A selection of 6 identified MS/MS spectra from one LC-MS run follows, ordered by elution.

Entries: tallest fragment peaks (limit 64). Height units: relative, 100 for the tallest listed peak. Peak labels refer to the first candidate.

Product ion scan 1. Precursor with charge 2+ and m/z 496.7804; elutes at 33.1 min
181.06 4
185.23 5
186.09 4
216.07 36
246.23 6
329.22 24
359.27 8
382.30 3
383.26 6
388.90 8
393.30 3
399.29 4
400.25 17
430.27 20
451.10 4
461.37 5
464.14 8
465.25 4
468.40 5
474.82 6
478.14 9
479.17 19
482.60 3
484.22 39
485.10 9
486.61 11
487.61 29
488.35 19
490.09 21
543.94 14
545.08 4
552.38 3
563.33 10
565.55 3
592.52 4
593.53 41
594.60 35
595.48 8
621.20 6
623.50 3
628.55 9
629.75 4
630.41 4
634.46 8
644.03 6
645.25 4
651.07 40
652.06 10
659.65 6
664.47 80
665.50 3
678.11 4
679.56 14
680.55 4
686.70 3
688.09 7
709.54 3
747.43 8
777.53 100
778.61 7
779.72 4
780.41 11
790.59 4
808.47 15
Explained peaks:
216.07: b2
246.23: y2
329.22: b3
359.27: y3
382.30: b4-H2O
383.26: b4-NH3
400.25: b4
430.27: y4
563.33: b5
593.53: y5
634.46: b6
664.47: y6
665.50: y6 isotope
747.43: b7
777.53: y7
778.61: y7 isotope
Leading candidate: SQIAYAIAR
How sure: confident, 99%
Runners-up: none in contention
Mods: none | Matched intensity: 45% | Backbone bonds with an ion: 6 of 8 | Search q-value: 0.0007 | Protein: ATP-dependent Lon protease (SAMN02745229_04026, A0A1M6G4H5)

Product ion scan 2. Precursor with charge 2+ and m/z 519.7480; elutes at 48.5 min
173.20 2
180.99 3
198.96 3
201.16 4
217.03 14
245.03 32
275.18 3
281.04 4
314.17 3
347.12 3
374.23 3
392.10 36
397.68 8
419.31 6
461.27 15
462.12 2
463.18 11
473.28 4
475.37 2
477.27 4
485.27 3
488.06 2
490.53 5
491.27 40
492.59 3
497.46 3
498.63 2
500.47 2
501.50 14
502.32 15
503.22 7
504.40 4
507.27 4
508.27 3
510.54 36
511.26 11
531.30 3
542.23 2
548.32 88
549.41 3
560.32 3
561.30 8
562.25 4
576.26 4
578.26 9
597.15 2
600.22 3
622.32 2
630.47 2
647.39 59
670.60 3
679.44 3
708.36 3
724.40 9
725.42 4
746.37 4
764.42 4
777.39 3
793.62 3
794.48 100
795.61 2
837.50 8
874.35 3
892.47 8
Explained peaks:
217.03: a2
245.03: b2
275.18: y2
374.23: b3-H2O
392.10: b3
397.68: y6++
461.27: y3
462.12: y3 isotope
463.18: a4
473.28: b4-H2O
491.27: b4
510.54: precursor-H2O++
531.30: y4-NH3
548.32: y4
549.41: y4 isotope
560.32: b5-H2O
578.26: b5
647.39: y5
746.37: b6-H2O
764.42: b6
777.39: y6-NH3
794.48: y6
795.61: y6 isotope
874.35: b7-H2O
892.47: b7
Leading candidate: DEFVSWQK
How sure: confident, 99%
Runners-up: none in contention
Mods: none | Matched intensity: 74% | Backbone bonds with an ion: 6 of 7 | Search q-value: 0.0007 | Protein: Metal-dependent carboxypeptidase (SAMN02745229_03509, A0A1M6DD44)

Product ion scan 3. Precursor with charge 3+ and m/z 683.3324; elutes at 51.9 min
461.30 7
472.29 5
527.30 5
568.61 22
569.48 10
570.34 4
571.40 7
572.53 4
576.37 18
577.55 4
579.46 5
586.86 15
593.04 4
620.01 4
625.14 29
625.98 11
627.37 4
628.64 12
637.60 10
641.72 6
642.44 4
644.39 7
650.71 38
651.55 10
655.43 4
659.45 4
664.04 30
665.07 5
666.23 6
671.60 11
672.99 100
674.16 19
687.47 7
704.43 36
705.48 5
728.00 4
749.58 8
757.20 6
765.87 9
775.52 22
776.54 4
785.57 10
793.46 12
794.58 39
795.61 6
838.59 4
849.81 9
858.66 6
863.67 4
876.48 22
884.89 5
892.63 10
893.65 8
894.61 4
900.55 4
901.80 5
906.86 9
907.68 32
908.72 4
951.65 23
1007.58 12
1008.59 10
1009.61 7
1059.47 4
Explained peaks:
461.30: b4
576.37: y6
577.55: y6 isotope
586.86: b11++ or y12-H2O++
637.60: b12++
644.39: y13++
664.04: b13-H2O++ or y14-H2O++
672.99: b13++ or y14++
704.43: y7
705.48: y7 isotope
775.52: y8
776.54: y8 isotope
785.57: y16-H2O++
794.58: y16++
876.48: y9
951.65: b19++
1059.47: b10
Leading candidate: FNAQGWGPSNLTAQGDSAVK
How sure: confident, 99%
Runners-up: none in contention
Mods: none | Matched intensity: 46% | Backbone bonds with an ion: 8 of 19 | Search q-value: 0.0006 | Protein: Arabinogalactan oligomer / maltooligosaccharide transport system substrate-binding protein (SAMN02745229_03142, A0A1M6BE07)

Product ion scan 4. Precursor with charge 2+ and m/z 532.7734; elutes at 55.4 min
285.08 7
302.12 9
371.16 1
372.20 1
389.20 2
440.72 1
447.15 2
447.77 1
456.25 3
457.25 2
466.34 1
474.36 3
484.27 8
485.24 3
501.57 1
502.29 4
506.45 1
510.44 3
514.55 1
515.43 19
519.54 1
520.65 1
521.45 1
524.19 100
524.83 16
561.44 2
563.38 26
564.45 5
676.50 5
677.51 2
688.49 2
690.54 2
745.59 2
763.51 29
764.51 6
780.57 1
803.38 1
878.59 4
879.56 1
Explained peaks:
302.12: b2
389.20: b3
474.36: a4
484.27: b4-H2O
485.24: b4-H2O isotope
502.29: b4
524.19: precursor-H2O++
563.38: y5
564.45: y5 isotope
676.50: y6
677.51: y6 isotope
745.59: y7-H2O
763.51: y7
764.51: y7 isotope
878.59: y8
879.56: y8 isotope
Leading candidate: WDSIPFATK
How sure: confident, 99%
Runners-up: none in contention
Mods: none | Matched intensity: 74% | Backbone bonds with an ion: 4 of 8 | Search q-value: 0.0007 | Protein: Phosphoglucosamine mutase (glmM, A0A1M6FJV8)

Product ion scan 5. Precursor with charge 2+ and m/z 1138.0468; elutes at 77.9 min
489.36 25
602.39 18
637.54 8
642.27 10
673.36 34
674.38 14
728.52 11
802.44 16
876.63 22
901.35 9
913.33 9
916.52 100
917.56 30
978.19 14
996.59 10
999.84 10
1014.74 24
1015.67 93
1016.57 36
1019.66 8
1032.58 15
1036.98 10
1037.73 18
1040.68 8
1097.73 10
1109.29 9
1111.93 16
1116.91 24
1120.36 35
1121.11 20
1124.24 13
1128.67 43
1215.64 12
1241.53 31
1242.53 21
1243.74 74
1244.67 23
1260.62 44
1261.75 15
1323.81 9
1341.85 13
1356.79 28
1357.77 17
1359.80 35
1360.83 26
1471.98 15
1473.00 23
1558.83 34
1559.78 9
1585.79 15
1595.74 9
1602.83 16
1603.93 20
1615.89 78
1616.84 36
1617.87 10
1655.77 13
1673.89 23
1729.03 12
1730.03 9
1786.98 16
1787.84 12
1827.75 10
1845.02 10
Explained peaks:
489.36: y4
602.39: y5
673.36: y6
674.38: y6 isotope
802.44: y7
916.52: y8
917.56: y8 isotope
1015.67: y9
1016.57: y9 isotope
1032.58: b10
1128.67: y10
1243.74: y11
1244.67: y11 isotope
1260.62: b12
1261.75: b12 isotope
1356.79: y12
1357.77: y12 isotope
1359.80: b13
1360.83: b13 isotope
1558.83: y14
1559.78: y14 isotope
1585.79: b15-NH3
1602.83: b15
1615.89: y15
1616.84: y15 isotope
1655.77: b16-H2O
1673.89: b16
1729.03: y16
1730.03: y16 isotope
1786.98: b17
1787.84: b17 isotope
Leading candidate: AMTQDLGSDLDIVNEALNAER
How sure: confident, 99%
Runners-up: none in contention
Mods: none | Matched intensity: 67% | Backbone bonds with an ion: 12 of 20 | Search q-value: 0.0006 | Protein: Dynamin family protein (SAMN02745229_01128, A0A1M5WQX2)

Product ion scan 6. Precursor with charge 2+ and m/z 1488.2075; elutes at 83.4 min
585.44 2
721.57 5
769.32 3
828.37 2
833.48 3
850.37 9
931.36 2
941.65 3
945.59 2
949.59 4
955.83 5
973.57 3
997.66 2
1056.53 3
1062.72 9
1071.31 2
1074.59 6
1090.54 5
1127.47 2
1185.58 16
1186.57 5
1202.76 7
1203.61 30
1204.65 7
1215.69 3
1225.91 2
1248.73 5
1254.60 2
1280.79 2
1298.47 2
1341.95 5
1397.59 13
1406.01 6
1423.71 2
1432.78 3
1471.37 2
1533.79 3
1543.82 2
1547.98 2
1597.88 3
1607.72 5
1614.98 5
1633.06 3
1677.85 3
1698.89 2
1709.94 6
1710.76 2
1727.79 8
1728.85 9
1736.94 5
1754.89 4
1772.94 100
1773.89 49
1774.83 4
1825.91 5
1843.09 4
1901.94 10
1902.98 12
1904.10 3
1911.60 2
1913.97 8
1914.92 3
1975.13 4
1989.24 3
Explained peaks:
721.57: y6
833.48: y7-NH3
850.37: y7
945.59: a8
949.59: y8
973.57: b8
1056.53: b9-H2O
1062.72: y9
1074.59: b9
1185.58: b10-H2O
1186.57: b10-H2O isotope
1203.61: b10
1204.65: b10 isotope
1248.73: y11
1432.78: y13
1543.82: b13
1547.98: y14
1597.88: b14-NH3
1614.98: b14
1709.94: b15-H2O
1727.79: b15
1728.85: b15 isotope
1754.89: y16-H2O
1772.94: y16
1773.89: y16 isotope
1825.91: b16-NH3
1843.09: b16
1901.94: y17
1902.98: y17 isotope
1913.97: b17
1914.92: b17 isotope
Leading candidate: MEELILDETEPQDALDALVEEINAQF
How sure: fairly confident, 90%
Runners-up: none in contention
Mods: none | Matched intensity: 75% | Backbone bonds with an ion: 12 of 25 | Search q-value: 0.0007 | Protein: Multiple sugar transport system substrate-binding protein (SAMN02745229_01938, A0A1M5Z3V3)

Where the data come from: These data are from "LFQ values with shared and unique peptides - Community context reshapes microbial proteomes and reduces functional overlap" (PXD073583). The proteins had been digested by trypsin. Ion dissociation was performed by CID. Fragment masses are of low resolution, good to about 0.5 m/z.